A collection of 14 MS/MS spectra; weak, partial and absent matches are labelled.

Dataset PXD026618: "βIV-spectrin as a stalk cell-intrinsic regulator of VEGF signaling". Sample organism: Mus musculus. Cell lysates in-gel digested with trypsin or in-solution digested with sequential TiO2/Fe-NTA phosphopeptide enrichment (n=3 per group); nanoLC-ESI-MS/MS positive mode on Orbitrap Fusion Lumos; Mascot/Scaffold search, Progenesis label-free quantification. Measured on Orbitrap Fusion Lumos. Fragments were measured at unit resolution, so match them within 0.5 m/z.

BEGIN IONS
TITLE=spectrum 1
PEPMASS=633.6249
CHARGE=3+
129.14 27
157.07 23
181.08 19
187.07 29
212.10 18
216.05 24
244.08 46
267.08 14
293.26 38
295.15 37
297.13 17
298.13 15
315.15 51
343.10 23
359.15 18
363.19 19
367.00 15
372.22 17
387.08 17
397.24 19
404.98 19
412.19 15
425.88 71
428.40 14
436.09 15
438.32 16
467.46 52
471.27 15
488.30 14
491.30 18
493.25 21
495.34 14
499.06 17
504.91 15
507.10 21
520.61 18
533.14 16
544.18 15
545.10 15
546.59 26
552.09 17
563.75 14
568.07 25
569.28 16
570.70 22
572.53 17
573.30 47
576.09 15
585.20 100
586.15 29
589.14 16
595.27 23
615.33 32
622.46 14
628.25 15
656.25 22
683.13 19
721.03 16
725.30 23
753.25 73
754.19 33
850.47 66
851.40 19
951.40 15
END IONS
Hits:
#1 GEGVSQVGPGT[+79.9663]PPAPESPR	probable, 95%
#2 GEGVS[+79.9663]QVGPGTPPAPESPR	unlikely, 5%
The doubt is over which residue is modified.
Annotation, assuming the first: 359.15 (y3) | 488.30 (y4) | 585.20 (y5) | 293.26 (y5 2+) | 656.25 (y6) | 753.25 (y7) | 850.47 (y8) | 187.07 (b2) | 244.08 (b3) | 343.10 (b4) | 157.07 (y1-H2O) | 467.46 (y9-H3PO4 2+) | 951.40 (b11-H3PO4) | 216.05 (a3) | 315.15 (a4) | 425.88 (b10-H2O 2+ or y8 2+) | 622.46 (b13 2+ or y13-H3PO4 2+) | 586.15 (y5 isotope) | 754.19 (y7 isotope) | 851.40 (y8 isotope)

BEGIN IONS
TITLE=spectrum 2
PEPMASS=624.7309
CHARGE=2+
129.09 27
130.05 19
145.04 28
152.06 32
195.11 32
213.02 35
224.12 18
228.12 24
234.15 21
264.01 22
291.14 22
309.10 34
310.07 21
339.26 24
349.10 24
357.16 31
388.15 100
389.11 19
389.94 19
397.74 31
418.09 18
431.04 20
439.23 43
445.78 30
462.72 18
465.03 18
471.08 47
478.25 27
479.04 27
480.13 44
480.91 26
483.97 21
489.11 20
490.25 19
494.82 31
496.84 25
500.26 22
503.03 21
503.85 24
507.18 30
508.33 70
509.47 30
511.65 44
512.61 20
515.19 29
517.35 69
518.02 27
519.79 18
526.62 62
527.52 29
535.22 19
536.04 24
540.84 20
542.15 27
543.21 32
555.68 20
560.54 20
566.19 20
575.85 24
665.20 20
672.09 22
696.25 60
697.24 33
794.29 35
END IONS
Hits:
#1 GSET[+79.9663]PGAT[+79.9663]PGSK	confident, 98%
Annotation: 234.15 (y2) | 291.14 (y3) | 388.15 (y4) | 697.24 (y7) | 794.29 (y8) | 397.74 (y8 2+) | 145.04 (b2) | 129.09 (y1-H2O) | 471.08 (y5-H3PO4) | 542.15 (y6-H3PO4) | 696.25 (y8-H3PO4) | 439.23 (y9-H3PO4 2+) | 357.16 (b4-H3PO4) | 575.85 (p-H3PO4 2+) | 389.11 (y4 isotope)

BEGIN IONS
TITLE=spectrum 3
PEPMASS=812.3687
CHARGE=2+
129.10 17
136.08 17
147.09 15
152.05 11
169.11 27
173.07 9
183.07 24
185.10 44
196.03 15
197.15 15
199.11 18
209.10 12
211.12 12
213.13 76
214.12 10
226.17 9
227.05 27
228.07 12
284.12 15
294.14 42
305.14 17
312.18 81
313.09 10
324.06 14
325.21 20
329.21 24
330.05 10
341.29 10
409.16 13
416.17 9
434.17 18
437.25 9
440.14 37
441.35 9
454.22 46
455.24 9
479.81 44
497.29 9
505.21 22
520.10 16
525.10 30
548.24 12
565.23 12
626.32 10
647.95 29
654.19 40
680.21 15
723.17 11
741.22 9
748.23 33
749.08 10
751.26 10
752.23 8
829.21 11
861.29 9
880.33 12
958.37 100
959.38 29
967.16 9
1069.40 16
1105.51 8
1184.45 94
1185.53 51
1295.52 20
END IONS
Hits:
#1 DPVQPEPIY[+79.9663]AESAK	confident, 99%
Annotation: 147.09 (y1) | 305.14 (y3) | 434.17 (y4) | 505.21 (y5) | 748.23 (y6) | 861.29 (y7) | 958.37 (y8) | 479.81 (y8 2+) | 1184.45 (y10) | 213.13 (b2) | 312.18 (b3) | 440.14 (b4) | 129.10 (y1-H2O) | 416.17 (y4-H2O) | 1069.40 (y9-H2O) | 1295.52 (y11-NH3) | 294.14 (b3-H2O) | 520.10 (b5-NH3) | 185.10 (a2) | 284.12 (a3) | 749.08 (y6 isotope) | 959.38 (y8 isotope) | 1185.53 (y10 isotope)

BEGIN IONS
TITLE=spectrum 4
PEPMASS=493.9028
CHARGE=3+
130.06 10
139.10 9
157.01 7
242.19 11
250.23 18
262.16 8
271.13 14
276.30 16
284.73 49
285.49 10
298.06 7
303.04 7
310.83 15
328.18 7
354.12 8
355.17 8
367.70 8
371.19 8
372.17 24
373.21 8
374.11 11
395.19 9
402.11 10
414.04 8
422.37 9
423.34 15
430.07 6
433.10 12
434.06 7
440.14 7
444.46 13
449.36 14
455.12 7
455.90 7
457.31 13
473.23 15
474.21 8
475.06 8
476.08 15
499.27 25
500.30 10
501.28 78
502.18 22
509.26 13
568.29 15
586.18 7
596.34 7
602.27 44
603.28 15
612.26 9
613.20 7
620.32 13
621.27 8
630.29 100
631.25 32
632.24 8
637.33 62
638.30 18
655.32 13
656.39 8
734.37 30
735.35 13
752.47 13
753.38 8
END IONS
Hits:
#1 RNTEEPSS[+79.9663]PVRK	likely, 80%
#2 RNTEEPS[+79.9663]SPVRK	unlikely, 20%
The doubt is over which residue is modified.
Annotation, assuming the first: 499.27 (y4) | 250.23 (y4 2+) | 271.13 (b2) | 372.17 (b3) | 501.28 (b4) | 630.29 (b5) | 130.06 (y1-NH3) | 568.29 (y5-H3PO4) | 328.18 (y6-H3PO4 2+) | 752.47 (y7-H3PO4) | 596.34 (y10-H2O 2+) | 354.12 (b3-H2O) | 612.26 (b5-H2O) | 473.23 (a4) | 602.27 (a5) | 373.21 (b3 isotope) | 500.30 (y4 isotope) | 502.18 (b4 isotope) | 631.25 (b5 isotope)

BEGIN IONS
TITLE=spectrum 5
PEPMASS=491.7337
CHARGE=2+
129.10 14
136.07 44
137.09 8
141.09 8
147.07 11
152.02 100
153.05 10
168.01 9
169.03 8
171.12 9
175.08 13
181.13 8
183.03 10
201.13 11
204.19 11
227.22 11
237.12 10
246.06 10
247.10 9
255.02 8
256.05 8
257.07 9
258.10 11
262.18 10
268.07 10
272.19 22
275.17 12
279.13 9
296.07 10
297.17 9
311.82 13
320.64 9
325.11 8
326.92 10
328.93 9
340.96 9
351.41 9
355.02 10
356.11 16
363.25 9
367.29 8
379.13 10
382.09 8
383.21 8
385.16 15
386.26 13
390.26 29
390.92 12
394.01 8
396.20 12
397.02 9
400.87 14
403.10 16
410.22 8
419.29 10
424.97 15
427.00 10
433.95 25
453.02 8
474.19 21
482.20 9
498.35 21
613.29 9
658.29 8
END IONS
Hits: no peptide assigned

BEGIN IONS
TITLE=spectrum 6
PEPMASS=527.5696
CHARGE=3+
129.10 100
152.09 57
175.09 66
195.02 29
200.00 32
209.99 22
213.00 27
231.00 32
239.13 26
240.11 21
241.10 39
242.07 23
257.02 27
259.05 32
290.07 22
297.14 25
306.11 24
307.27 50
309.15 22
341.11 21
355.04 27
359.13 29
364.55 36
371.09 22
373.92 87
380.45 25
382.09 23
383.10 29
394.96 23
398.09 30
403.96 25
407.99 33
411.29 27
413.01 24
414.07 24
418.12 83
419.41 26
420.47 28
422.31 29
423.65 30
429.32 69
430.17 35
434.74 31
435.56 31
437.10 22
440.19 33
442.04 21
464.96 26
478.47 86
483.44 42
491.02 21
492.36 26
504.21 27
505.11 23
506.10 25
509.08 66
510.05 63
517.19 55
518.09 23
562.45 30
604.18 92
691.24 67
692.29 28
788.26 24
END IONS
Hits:
#1 EEAKPAS[+79.9663]PSSVQDR	confident, 98%
Annotation: 175.09 (y1) | 290.07 (y2) | 418.12 (y3) | 517.19 (y4) | 604.18 (y5) | 691.24 (y6) | 788.26 (y7) | 394.96 (y7 2+) | 478.47 (y8 2+) | 562.45 (y10 2+) | 259.05 (b2) | 429.32 (y8-H3PO4 2+) | 231.00 (a2) | 440.19 (b9-H3PO4 2+ or b4-H2O) | 518.09 (y4 isotope) | 692.29 (y6 isotope)

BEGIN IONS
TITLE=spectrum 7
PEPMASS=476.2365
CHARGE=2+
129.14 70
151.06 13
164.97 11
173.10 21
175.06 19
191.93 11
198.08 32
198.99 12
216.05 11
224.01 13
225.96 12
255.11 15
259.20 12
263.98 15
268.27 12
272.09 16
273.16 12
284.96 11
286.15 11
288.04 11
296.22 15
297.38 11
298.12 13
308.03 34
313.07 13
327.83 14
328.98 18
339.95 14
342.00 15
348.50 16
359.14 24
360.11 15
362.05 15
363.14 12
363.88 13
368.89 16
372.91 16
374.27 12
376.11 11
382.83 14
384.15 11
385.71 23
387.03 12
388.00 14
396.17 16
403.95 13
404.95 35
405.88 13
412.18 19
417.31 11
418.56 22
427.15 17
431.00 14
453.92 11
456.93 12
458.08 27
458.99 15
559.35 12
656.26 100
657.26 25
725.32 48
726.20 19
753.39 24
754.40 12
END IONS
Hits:
#1 KS[+79.9663]PSISPR	probable, 95%
Annotation: 175.06 (y1) | 272.09 (y2) | 359.14 (y3) | 559.35 (y5) | 656.26 (y6) | 296.22 (b2) | 725.32 (y7-H3PO4) | 198.08 (b2-H3PO4) | 376.11 (b3-NH3) | 657.26 (y6 isotope) | 726.20 (y7-H3PO4 isotope)

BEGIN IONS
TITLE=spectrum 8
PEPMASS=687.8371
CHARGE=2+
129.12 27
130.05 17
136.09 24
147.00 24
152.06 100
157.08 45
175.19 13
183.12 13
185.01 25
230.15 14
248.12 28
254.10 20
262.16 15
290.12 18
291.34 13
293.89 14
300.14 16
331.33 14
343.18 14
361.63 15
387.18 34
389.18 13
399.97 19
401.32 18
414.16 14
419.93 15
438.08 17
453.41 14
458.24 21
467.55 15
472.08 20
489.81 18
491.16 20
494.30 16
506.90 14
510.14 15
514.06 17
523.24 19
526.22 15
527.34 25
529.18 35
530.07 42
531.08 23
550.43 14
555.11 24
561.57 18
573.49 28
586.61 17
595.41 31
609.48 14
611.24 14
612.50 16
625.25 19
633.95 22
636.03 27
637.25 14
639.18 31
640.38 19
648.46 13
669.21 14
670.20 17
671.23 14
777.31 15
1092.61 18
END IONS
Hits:
#1 SPSDLHIS[+79.9663]PLTK	confident, 98%
Annotation: 147.00 (y1) | 248.12 (y2) | 458.24 (y4) | 625.25 (y5) | 185.01 (b2) | 387.18 (b4) | 129.12 (y1-H2O) | 230.15 (y2-H2O) | 343.18 (y3-H2O) | 527.34 (y5-H3PO4) | 1092.61 (y10-H3PO4) | 595.41 (y11-H3PO4 2+) | 254.10 (b3-H2O) | 157.08 (a2) | 639.18 (p-H3PO4 2+)

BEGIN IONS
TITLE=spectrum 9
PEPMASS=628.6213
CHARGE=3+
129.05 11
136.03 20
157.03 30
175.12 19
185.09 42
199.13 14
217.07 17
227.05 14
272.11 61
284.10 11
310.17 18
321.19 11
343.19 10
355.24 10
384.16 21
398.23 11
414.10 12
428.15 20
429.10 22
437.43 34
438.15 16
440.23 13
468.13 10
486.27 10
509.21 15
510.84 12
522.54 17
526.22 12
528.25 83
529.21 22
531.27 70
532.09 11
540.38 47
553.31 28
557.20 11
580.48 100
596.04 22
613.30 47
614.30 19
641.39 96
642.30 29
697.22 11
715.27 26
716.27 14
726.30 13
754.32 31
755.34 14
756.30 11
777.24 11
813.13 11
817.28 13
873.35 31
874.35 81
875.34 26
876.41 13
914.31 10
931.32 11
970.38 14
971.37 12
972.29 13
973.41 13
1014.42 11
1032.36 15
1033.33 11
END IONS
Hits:
#1 RADANLLTDTGTESS[+79.9663]PR	probable, 85%
#2 RADANLLTDTGTES[+79.9663]SPR	unlikely, 10%
The doubt is over which residue is modified.
Annotation, assuming the first: 175.12 (y1) | 272.11 (y2) | 526.22 (y4) | 756.30 (y6) | 914.31 (y8) | 343.19 (b3) | 528.25 (b5) | 641.39 (b6) | 321.19 (b6 2+) | 754.32 (b7) | 157.03 (y1-H2O) | 509.21 (y4-NH3) | 715.27 (y7-H3PO4) | 129.05 (a1) | 428.15 (b8 2+ or y4-H3PO4) | 613.30 (a6 or y11-H2O 2+) | 596.04 (p-H3PO4 3+) | 529.21 (b5 isotope) | 642.30 (b6 isotope) | 716.27 (y7-H3PO4 isotope) | 755.34 (b7 isotope)

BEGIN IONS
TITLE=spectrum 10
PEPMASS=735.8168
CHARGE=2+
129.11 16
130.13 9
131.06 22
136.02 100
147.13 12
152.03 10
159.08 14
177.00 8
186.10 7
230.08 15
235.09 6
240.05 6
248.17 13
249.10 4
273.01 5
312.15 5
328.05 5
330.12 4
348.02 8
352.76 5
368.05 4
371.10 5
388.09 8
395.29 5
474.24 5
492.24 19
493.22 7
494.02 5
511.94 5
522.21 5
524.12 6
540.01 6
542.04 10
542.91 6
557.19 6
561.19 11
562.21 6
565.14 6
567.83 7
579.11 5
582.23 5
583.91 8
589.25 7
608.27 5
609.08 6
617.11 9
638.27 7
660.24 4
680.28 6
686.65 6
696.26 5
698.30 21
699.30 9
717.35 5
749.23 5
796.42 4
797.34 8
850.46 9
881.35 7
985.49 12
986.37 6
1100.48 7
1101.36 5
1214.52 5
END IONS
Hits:
#1 SANDSTVHS[+79.9663]PFTK	confident, 98%
Annotation: 147.13 (y1) | 248.17 (y2) | 395.29 (y3) | 492.24 (y4) | 796.42 (y6) | 159.08 (b2) | 273.01 (b3) | 388.09 (b4) | 129.11 (y1-H2O) | 230.08 (y2-H2O) | 474.24 (y4-H2O) | 561.19 (y5-H3PO4) | 698.30 (y6-H3PO4) | 797.34 (y7-H3PO4) | 985.49 (y9-H3PO4) | 1100.48 (y10-H3PO4) | 1214.52 (y11-H3PO4) | 371.10 (b4-NH3) | 881.35 (b9-H3PO4) | 131.06 (a2) | 699.30 (y6-H3PO4 isotope) | 986.37 (y9-H3PO4 isotope) | 1101.36 (y10-H3PO4 isotope)

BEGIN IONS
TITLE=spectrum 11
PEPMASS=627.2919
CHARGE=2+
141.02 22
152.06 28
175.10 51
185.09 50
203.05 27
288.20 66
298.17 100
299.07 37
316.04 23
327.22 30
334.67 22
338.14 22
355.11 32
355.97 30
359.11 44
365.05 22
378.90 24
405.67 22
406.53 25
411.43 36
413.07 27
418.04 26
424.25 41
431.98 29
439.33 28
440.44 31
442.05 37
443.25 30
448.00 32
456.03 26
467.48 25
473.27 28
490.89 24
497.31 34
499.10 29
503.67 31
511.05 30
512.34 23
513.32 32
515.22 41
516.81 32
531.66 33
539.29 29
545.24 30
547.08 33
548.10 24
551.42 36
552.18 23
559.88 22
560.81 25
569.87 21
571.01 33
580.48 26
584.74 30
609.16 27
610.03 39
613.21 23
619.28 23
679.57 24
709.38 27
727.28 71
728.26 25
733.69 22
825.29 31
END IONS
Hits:
#1 TTLLPDSS[+79.9663]PSR	likely, 80%
#2 TTLLPDS[+79.9663]SPSR	unlikely, 15%
The doubt is over which residue is modified.
Annotation, assuming the first: 359.11 (y3) | 613.21 (y5) | 825.29 (y7) | 203.05 (b2) | 316.04 (b3) | 515.22 (y5-H3PO4) | 727.28 (y7-H3PO4) | 185.09 (b2-H2O) | 298.17 (b3-H2O) | 288.20 (a3) | 175.10 (y1 or a2)

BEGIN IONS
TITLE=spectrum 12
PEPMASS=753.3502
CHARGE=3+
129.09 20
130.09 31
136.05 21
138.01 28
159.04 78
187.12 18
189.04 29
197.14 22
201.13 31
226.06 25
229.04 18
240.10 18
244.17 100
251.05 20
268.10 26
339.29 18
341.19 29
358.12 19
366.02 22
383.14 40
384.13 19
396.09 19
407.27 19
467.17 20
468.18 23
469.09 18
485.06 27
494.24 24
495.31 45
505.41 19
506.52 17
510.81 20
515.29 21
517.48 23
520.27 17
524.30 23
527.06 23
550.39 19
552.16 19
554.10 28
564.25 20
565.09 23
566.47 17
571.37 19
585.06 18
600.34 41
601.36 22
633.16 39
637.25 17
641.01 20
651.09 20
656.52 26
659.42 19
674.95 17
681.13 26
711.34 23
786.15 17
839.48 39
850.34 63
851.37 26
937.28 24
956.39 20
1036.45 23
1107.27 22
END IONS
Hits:
#1 STLS[+79.9663]PDQQLTAWSYDQLPK	probable, 90%
#2 S[+79.9663]TLSPDQQLTAWSYDQLPK	unlikely, 5%
The doubt is over which residue is modified.
Annotation, assuming the first: 244.17 (y2) | 600.34 (y5) | 850.34 (y7) | 1036.45 (y8) | 189.04 (b2) | 681.13 (b6) | 937.28 (b8) | 129.09 (y1-H2O) | 226.06 (y2-H2O) | 711.34 (b7-H3PO4) | 468.18 (b5-H3PO4 or y4-NH3) | 136.05 (Y immonium) | 159.04 (W immonium) | 851.37 (y7 isotope)

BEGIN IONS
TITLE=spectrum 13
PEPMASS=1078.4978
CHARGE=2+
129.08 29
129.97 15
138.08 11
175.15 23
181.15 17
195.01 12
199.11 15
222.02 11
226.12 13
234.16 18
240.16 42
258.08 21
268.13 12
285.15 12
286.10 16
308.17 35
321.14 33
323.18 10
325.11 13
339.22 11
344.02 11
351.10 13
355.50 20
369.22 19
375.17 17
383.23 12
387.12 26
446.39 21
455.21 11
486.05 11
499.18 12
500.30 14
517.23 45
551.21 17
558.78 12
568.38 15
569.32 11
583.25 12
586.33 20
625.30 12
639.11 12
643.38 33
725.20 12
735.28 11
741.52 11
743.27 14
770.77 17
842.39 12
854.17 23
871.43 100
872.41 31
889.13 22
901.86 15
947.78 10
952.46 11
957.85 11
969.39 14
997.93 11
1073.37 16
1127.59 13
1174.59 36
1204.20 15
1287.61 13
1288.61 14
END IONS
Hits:
#1 EKEVDGLLTSDPMGS[+79.9663]PVSSK	confident, 98%
Annotation: 234.16 (y2) | 321.14 (y3) | 517.23 (y5) | 969.39 (y9) | 258.08 (b2) | 387.12 (b3) | 129.08 (y1-H2O) | 643.38 (y7-H3PO4) | 871.43 (y9-H3PO4) | 1073.37 (y11-H3PO4) | 1174.59 (y12-H3PO4) | 1287.61 (y13-H3PO4) | 240.16 (b2-H2O) | 369.22 (b3-H2O) | 583.25 (b5-H2O) | 743.27 (a7) | 586.33 (y6-H3PO4 or y11 2+)

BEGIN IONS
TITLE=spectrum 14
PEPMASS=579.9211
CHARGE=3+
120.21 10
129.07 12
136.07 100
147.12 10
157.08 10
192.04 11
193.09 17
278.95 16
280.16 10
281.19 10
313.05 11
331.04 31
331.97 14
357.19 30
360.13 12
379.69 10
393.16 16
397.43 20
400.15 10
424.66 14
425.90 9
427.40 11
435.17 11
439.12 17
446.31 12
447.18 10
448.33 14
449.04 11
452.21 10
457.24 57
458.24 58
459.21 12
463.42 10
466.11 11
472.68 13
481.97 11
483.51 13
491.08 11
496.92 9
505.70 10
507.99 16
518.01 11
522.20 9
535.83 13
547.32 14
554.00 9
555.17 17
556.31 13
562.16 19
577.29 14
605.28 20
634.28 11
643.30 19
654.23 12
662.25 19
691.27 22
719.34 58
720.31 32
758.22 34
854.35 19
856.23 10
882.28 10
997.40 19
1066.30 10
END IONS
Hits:
#1 RAETFGGYDSVGS[+79.9663]PSK	likely, 80%
#2 RAETFGGYDSVGSPS[+79.9663]K	unlikely, 15%
The doubt is over which residue is modified.
Annotation, assuming the first: 147.12 (y1) | 331.04 (y3) | 555.17 (y5) | 654.23 (y6) | 856.23 (y8) | 691.27 (y13 2+) | 357.19 (b3) | 458.24 (b4) | 605.28 (b5) | 662.25 (b6) | 719.34 (b7) | 360.13 (b7 2+) | 997.40 (b9) | 400.15 (y4-H3PO4) | 457.24 (y5-H3PO4) | 643.30 (y7-H3PO4) | 379.69 (y8-H3PO4 2+) | 577.29 (a5) | 634.28 (a6) | 129.07 (a1 or y1-H2O) | 547.32 (p-H3PO4 3+) | 136.07 (Y immonium) | 459.21 (b4 isotope) | 720.31 (b7 isotope)